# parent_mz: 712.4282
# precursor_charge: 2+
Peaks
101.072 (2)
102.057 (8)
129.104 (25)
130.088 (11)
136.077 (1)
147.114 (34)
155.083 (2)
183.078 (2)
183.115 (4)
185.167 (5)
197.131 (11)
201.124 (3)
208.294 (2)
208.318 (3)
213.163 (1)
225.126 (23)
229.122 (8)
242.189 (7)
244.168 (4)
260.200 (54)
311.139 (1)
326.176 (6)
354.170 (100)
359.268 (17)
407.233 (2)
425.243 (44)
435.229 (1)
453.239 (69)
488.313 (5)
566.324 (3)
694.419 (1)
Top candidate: unassigned

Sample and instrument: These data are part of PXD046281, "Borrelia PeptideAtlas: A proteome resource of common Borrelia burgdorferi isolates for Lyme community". Sample organism: Borreliella burgdorferi. Experimental condition: strain: B31; time: stationary phase; method: Q Exactive.